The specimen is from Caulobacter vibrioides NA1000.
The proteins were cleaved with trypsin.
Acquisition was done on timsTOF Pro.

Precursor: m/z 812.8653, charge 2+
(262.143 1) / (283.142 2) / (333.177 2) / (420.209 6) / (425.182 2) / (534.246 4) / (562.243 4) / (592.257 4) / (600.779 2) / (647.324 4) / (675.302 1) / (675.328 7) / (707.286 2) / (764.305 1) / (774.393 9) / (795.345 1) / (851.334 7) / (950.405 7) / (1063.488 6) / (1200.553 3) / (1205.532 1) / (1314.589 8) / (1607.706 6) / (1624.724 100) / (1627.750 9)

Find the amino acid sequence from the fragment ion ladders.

Precursor (2+) at m/z 812.8653: neutral mass 1623.716 Da.

y series read C-terminus first; origin at water plus a proton (19.018):
y2 262.143: +243.125 = a gap that fits D + K, or R + S (order open)
y3 333.177: +71.034 = A
y4 420.209: +87.032 = S
y6 592.257: +172.048 = a gap that fits D + G (order open)
y7 707.286: +115.029 = D
y8 764.305: +57.019 = G
y9 851.334: +87.029 = S
y10 950.405: +99.071 = V
y11 1063.488: +113.083 = L/I
y12 1200.553: +137.065 = H
y13 1314.589: +114.036 = N
Spacing between the final y ion and MH+: 310.13 = a gap that fits F + Y (order open)

Beginning at a proton (1.007), read the b ions from the N-terminus:
b? 425.182: +424.175 = a gap (residues unknown)
b? 562.243: +137.061 = H
b? 675.328: +113.085 = L/I
b? 774.393: +99.065 = V
b? 1205.532: +431.139 = a gap (residues unknown)

Together the steps give [gap 310.13]NHLVSGD[gap 172.048]SA[gap 243.125], with each open stretch written as its mass. I and L are not distinguished.

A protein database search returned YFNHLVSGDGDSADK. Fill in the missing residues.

310.13 Da is YF, whose residues add up to 310.132.
172.048 Da is GD, whose residues add up to 172.048.
243.125 Da is DK, whose residues add up to 243.122.
Calculated mass 1623.717 Da; observed 1623.716 Da.

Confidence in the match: near certain
Assigned peaks: 262.14: y2, 283.14: a2, 333.18: y3, 420.21: y4, 425.18: b3, 534.25: a4, 562.24: b4, 592.26: y6, 600.78: y12(2+), 675.33: b5, 707.29: y7, 764.31: y8, 774.39: b6, 851.33: y9, 950.41: y10, 1063.49: y11, 1200.55: y12, 1205.53: b11, 1314.59: y13, 1624.72: precursor